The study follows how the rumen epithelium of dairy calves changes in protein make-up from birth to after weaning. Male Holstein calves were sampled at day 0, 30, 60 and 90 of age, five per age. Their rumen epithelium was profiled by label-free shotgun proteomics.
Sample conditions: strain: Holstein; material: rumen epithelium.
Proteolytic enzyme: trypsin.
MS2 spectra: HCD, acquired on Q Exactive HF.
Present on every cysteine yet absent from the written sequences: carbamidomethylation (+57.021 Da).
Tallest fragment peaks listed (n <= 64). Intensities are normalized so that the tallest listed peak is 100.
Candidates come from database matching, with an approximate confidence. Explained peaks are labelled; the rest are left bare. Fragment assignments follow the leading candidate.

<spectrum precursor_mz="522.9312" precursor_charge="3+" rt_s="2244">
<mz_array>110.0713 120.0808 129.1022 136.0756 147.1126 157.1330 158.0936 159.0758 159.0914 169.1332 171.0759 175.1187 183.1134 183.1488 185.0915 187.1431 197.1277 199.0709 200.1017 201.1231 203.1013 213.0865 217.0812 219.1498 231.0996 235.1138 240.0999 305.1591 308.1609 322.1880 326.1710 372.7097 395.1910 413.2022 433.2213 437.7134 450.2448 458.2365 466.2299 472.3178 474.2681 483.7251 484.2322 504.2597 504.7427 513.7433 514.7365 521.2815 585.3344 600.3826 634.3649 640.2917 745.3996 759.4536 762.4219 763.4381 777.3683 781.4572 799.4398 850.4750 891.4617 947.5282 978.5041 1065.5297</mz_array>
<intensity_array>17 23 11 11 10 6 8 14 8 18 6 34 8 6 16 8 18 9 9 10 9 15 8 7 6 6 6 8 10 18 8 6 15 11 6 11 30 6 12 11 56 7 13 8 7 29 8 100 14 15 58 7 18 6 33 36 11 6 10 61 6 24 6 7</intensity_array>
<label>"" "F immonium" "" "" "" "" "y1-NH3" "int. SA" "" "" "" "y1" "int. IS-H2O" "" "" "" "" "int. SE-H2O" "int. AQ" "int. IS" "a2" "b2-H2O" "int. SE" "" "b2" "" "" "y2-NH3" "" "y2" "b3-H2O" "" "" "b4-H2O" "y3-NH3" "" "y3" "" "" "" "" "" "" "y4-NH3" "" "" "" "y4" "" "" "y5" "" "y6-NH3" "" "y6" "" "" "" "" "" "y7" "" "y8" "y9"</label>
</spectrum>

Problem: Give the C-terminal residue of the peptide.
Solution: Arginine, written R.

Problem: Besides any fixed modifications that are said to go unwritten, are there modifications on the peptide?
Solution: No, none to report.

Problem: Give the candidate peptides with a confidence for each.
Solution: ETISASSEQLAQFR (confident)

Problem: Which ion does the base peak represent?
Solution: The peak at m/z 521.2815 belongs to y4, i.e. the last 4 residues (AQFR), charge 1+.

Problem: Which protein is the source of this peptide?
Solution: Carbonic anhydrase (LOC100847874, A0A0A0MP99), residues 215 to 228; the same sequence is also encoded elsewhere (other genes: 1).

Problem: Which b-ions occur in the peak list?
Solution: b2.

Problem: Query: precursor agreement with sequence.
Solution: Expected m/z 522.9301; deviation +2.1 ppm.